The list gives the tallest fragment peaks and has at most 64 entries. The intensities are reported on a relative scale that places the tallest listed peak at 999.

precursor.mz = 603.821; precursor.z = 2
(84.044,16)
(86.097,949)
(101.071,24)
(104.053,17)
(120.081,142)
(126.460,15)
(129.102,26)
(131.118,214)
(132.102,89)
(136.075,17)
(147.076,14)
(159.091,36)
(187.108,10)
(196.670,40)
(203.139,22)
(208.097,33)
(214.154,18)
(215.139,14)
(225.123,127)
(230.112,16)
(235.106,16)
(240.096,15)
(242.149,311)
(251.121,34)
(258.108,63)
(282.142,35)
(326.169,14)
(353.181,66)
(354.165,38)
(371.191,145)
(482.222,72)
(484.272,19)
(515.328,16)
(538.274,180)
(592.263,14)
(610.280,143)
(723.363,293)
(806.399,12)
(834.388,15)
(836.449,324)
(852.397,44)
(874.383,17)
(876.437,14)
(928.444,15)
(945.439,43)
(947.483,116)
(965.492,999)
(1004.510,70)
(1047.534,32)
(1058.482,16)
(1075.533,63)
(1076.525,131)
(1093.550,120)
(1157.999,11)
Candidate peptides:
1. LQLSEKWM[Oxidation]R	moderate, 75%
2. LQLESKWM[Oxidation]R	very low, 10%
3. something unlisted	very low, 15%
The order of two neighbouring residues is in doubt.
Measured neutral mass: 1205.627 Da
Fragment assignments, taking the likeliest candidate: 965.492 y7, 86.097 immonium L/I, 242.149 b2, 538.274 y8-H2O²⁺, 1076.525 y8-NH3, 225.123 b2-NH3, 1093.550 y8, 947.483 y7-H2O, 1075.533 y8-H2O, 852.397 y6, 159.091 immonium W, 101.071 immonium Q, 214.154 a2, 104.053 immonium M, 84.044 immonium E-H2O, 834.388 y6-H2O

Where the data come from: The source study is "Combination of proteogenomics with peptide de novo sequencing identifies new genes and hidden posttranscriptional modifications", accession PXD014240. Sample organism: Sordaria macrospora. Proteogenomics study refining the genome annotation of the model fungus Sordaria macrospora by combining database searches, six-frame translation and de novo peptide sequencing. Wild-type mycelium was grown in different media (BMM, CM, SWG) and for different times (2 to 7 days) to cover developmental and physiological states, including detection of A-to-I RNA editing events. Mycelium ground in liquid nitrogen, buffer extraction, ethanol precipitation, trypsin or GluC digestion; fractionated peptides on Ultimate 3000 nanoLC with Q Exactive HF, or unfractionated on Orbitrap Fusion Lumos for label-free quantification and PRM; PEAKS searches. Experimental condition: strain: R19027 (wild type); genotype: wild type; genome: PRJNA391581; material: mycelium; time: 7 days; medium: BMM liquid medium; method: trypsin digestion, pH 8. The digesting enzyme was trypsin.